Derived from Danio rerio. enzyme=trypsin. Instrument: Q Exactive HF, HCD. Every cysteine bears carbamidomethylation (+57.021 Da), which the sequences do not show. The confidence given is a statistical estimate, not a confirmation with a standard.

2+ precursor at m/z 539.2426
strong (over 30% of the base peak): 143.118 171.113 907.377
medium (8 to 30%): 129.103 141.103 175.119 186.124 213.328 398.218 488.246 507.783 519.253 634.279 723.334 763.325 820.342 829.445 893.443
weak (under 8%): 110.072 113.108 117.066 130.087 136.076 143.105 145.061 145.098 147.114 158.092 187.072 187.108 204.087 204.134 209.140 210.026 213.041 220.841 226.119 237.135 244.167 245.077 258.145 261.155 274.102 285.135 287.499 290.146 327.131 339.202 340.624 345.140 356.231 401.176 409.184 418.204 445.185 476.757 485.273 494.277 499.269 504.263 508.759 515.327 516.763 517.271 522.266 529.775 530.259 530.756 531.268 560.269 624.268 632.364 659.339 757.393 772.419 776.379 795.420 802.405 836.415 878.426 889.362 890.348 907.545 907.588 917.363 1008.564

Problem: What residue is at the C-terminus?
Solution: The residue is arginine (R).

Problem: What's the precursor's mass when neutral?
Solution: The expression (m/z − 1.00728) × 2 evaluates to 1076.471 Da.

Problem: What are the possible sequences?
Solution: AVSGEDTQDR
ID confidence: 0.99

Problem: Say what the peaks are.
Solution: 117.066 (internal-SG-CO); 143.118 (a2+); 145.061 (internal-SG); 158.092 (y1-NH3+); 171.113 (b2+); 175.119 (y1+); 187.072 (internal-GE); 187.108 (internal-VS); 245.077 (internal-ED); 258.145 (b3+); 274.102 (internal-SGE); 290.146 (y2+); 327.131 (internal-DTQ-H2O); 345.140 (internal-DTQ); 401.176 (y3-NH3+); 418.204 (y3+); 445.185 (y8-H2O++); 519.253 (y4+); 634.279 (y5+); 763.325 (y6+); 820.342 (y7+); 889.362 (y8-H2O+); 890.348 (y8-NH3+); 907.377 (y8+)

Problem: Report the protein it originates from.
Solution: Eukaryotic translation initiation factor 3 subunit A (eif3a, Q6PCR7), residues 131 to 140; it is shared, with other genes numbering 1.